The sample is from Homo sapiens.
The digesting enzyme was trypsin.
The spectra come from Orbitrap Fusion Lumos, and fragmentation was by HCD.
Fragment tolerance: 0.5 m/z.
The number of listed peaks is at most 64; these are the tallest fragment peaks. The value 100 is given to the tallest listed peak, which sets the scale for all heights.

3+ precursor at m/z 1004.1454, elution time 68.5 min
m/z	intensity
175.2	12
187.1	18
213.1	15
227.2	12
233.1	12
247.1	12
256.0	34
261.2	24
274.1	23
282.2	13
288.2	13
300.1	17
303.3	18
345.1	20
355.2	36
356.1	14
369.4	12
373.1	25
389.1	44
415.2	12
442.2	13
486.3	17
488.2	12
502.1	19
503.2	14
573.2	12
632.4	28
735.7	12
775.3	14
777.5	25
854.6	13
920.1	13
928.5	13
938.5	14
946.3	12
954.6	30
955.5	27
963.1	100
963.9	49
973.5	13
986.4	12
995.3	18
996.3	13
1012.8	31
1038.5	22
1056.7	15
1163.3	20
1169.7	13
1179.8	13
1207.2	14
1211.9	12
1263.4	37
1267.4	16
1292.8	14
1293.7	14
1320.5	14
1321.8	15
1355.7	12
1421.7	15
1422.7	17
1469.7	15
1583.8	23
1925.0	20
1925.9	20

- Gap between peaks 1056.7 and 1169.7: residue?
  With a residue mass of 113.1, leucine or isoleucine (L/I) matches the gap of 113.0.

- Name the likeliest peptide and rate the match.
  ADSVILSWDVPEDNGGGEITC[Carbamidomethyl]YSIEKR
Match confidence: 0.99

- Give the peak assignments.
  175.2 → y1
303.3 → y2
632.4 → y5
955.5 → y7
1056.7 → y8
1169.7 → y9
1355.7 → y11
1469.7 → y13
735.7 → y13(2+)
1583.8 → y14
1925.0 → y17
963.1 → y17(2+)
1012.8 → y18(2+)
1163.3 → y20(2+)
1263.4 → y22(2+)
187.1 → b2
274.1 → b3
373.1 → b4
486.3 → b5
415.2 → y3-NH3
777.5 → y6-H2O
938.5 → y7-NH3
1038.5 → y8-H2O
355.2 → b4-H2O
1925.9 → y17 iso1